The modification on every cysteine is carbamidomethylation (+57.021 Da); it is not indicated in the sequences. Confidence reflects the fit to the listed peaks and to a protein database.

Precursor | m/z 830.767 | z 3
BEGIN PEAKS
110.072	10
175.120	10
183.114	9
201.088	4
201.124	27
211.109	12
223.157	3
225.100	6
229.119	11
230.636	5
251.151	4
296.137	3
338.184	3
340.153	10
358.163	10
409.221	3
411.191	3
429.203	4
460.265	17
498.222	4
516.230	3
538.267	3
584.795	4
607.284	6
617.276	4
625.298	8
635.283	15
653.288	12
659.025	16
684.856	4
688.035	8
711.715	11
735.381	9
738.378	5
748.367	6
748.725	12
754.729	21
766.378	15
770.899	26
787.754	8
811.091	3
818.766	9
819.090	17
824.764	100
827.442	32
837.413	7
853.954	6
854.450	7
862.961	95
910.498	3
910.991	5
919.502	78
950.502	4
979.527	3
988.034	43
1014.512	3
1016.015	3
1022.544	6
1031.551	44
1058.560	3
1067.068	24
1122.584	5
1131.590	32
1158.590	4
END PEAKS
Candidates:
1. EVEASHLALATSIHQSQLDRER, probability 0.99
Modifications: none
Molecular formula: C104H172N34O37
Explained intensity: 90%
Measured neutral mass: 2489.279 Da
Order not fixed by the main ion series: S12-I13, H14-D19, R20-E21
Annotation: 824.764 is prec-H2O+++, 862.961 is y15++, 919.502 is y16++, 1031.551 is y18++, 988.034 is y17++, 1131.590 is y20++, 827.442 is y14++, 201.124 is a2, 770.899 is y13++, 1067.068 is y19++, 754.729 is y20+++, 460.265 is y3, 635.283 is b6-H2O, 766.378 is b7, 211.109 is b2-H2O, 653.288 is b6, 229.119 is b2, 711.715 is y19+++, 175.120 is y1, 340.153 is b3-H2O, 358.163 is b3, 110.072 is imm. H, 735.381 is y12++, 787.754 is y21+++, 625.298 is a6, 837.413 is b8, 854.450 is y15-NH3++, 1022.544 is y18-H2O++, 748.367 is b7-H2O, 853.954 is y15-H2O++, 225.100 is internal-SH, 230.636 is y3++, 1122.584 is b11, 738.378 is a7, 910.991 is y16-NH3++, 251.151 is internal-HL, 584.795 is y9++, 498.222 is b5-H2O, 684.856 is y11++, 429.203 is b4, 201.088 is internal-EA, 950.502 is b9, 1158.590 is b21++, 979.527 is y17-NH3++, 1016.015 is b19++, 516.230 is b5, 338.184 is internal-SHL, 409.221 is internal-ASHL, 910.498 is y16-H2O++, 411.191 is b4-H2O, 223.157 is internal-HL-CO, 296.137 is internal-ASH, 1058.560 is y19-NH3++

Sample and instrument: The sample analysed here came from Homo sapiens. Digestion enzyme: trypsin. Fragmentation type: HCD.